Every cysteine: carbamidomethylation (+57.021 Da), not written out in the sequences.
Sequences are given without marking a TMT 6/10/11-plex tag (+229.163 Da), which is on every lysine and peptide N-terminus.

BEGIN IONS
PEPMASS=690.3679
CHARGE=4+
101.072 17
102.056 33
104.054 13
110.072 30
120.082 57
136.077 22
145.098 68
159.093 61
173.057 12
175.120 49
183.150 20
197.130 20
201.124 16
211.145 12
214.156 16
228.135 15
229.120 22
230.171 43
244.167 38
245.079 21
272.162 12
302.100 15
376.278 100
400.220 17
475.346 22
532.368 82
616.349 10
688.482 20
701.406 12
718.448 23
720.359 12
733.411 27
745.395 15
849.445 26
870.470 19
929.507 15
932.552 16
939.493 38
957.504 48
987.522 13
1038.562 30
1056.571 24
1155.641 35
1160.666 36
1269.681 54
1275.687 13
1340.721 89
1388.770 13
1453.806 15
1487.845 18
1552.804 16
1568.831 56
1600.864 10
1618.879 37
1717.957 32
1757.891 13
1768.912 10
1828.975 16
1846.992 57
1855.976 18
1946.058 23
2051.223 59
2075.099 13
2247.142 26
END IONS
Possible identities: {"EFINHSVVNALDEAASNWGVK": "99%"}
Chemical formula: C118[13C]8H194N30[15N]2O37 | Monoisotopic mass: 2757.4492 Da | Explained intensity: 57% | From protein: Membrane protease subunits, stomatin/prohibitin homologs (H16_A2036, Q0KA35) | Position in protein: 138-158 | Protein's organism: Cupriavidus necator | Precursor neutral mass: 2757.442 Da
Ion assignments:
- 102.056: imm E
- 110.072: imm H
- 120.082: imm F
- 159.093: imm W
- 201.124: internal LD-CO
- 228.135: internal IN
- 229.120: internal LD
- 230.171: whole tag
- 245.079: internal DE
- 376.278: y1
- 400.220: internal SVVN
- 475.346: y2
- 532.368: y3
- 718.448: y4
- 733.411: b4
- 745.395: y12²⁺
- 849.445: b13²⁺
- 870.470: b5
- 929.507: a6
- 939.493: b6-H2O
- 957.504: b6
- 1038.562: b7-H2O
- 1056.571: b7
- 1155.641: b8
- 1269.681: b9
- 1340.721: b10
- 1453.806: b11
- 1568.831: b12
- 1768.912: b14

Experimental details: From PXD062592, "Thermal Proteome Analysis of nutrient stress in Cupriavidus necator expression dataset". Source organism: Cupriavidus necator H16. Experimental condition: strain: H16; material: cells. Proteins were proteolysed with trypsin. Spectra from Q Exactive. Fragment peaks have been charge-reduced to 1+ wherever their charge could be determined.